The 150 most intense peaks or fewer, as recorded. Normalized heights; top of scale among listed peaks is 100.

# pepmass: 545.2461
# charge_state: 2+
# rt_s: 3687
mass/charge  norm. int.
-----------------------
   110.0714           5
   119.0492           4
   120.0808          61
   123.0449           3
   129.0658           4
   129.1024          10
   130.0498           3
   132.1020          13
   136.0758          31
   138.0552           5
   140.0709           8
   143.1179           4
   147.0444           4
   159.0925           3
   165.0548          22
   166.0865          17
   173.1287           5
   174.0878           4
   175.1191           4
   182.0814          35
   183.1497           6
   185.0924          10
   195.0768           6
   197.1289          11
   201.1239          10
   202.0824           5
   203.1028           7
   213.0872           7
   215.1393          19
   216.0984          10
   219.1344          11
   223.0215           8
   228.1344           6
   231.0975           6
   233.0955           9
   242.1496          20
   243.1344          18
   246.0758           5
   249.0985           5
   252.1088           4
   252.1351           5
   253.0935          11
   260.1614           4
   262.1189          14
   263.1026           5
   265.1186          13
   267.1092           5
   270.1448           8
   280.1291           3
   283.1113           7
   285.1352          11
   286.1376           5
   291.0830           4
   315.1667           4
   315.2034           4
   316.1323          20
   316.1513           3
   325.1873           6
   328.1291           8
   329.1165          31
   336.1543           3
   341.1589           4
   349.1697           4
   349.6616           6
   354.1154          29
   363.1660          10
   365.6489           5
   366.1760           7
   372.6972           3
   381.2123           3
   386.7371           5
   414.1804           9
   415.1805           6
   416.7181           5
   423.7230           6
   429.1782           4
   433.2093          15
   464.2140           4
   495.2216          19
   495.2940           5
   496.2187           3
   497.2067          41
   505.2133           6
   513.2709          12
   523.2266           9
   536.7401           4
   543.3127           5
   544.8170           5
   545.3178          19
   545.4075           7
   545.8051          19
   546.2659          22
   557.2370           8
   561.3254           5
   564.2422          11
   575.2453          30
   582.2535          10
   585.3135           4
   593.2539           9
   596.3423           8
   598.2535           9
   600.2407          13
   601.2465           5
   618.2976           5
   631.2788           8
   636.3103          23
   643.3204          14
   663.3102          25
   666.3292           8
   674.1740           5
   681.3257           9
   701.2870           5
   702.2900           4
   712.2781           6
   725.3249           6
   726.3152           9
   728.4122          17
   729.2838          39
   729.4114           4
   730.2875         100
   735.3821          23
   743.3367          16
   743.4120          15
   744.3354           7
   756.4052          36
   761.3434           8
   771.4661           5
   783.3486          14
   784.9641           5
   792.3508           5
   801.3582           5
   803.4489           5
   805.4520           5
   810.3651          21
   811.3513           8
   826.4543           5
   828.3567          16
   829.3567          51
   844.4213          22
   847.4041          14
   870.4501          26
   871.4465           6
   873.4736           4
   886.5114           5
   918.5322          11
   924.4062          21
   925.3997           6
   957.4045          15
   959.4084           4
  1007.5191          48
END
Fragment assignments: y1 166.0865 | y2 280.1291 | b2 253.0935 | b3 366.1760 | b4 495.2216 | b5 582.2535 | b6 681.3257 | b7 810.3651 | b8 924.4062 | y2-H2O 262.1189 | y2-NH3 263.1026 | b5-H2O 564.2422 | b6-H2O 663.3102 | b7-H2O 792.3508 | Imm-H 110.0714 | Imm-F 120.0808
Putative peptide: DHIESVENF (very strong, 99%)
PTMs: none | Precursor error: +0.2 ppm | Share of listed intensity explained: 14% | Bond coverage: 7 of 8 | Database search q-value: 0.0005

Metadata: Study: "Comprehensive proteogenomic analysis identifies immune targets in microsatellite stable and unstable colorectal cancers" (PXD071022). organism=Homo sapiens. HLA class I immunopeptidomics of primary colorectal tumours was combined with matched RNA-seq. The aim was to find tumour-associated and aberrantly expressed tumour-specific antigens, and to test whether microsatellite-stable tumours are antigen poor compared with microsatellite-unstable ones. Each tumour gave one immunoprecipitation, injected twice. Sample details: material: primary tumor tissue (colon); clinical group: colorectal adenocarcinoma; extract: HLA class I peptides (W6/32 immunoprecipitation). The peptides were not produced by a protease digestion step. Instrument = Orbitrap Ascend.